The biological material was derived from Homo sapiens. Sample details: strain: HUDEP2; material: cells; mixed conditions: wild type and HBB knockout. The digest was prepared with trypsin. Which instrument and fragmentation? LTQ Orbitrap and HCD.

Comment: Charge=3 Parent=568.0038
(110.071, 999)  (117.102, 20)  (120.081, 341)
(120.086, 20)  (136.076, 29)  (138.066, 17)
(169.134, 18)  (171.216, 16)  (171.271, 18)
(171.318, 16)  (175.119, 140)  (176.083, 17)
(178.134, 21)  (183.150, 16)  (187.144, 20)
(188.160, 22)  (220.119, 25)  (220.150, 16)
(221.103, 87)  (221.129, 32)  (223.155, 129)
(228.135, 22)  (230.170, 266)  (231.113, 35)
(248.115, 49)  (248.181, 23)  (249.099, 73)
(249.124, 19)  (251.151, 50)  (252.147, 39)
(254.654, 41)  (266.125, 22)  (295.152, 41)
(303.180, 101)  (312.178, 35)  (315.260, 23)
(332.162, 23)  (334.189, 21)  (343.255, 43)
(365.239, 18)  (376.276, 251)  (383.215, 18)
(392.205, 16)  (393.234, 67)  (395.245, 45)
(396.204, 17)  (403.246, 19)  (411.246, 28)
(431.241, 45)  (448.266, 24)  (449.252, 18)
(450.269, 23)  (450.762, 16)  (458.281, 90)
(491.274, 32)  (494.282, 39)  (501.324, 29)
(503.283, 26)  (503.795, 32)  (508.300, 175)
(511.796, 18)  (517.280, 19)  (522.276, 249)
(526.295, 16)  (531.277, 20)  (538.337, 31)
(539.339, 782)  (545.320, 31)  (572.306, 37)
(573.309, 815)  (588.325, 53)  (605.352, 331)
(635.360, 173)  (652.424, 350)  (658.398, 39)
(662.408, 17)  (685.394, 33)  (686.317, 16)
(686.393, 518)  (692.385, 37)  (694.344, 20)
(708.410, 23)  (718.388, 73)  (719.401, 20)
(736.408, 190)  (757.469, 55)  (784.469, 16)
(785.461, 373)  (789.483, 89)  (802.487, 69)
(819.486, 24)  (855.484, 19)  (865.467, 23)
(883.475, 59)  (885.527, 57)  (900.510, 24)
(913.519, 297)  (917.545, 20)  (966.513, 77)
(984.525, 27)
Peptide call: (+229.16)-LDDIVQHIYK(+229.16)
Est. probability: 99%
Matched intensity: 59%; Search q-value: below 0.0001; From protein: Sperm-associated antigen 5 (SPAG5, Q96R06); Taxon: Homo sapiens
Fragment annotation:
ion	m/z
imm. H	110.071
imm. Y	136.076
internal HI-CO	223.155
internal VQ	228.135
intact tag	230.170
internal HI	251.151
internal QH	266.125
a1	315.260
b1	343.255
y1	376.276
y4²⁺	395.245
y5-NH3²⁺	450.762
b2	458.281
b7-NH3²⁺	517.280
y2	539.339
b3	573.309
y3	652.424
a4	658.398
b4	686.393
a5	757.469
b5	785.461
y4	789.483
a6	885.527
y5-NH3	900.510
b6	913.519
y5	917.545
Looks chimeric with: (+229.16)-YEITFTLPPVHR (3+), giving y1 175.119, y2 312.178, y3 411.246, y4 508.300, b2 522.276, y5 605.352, b3 635.360, b4 736.408, y7 819.486, b5 883.475, b6 984.525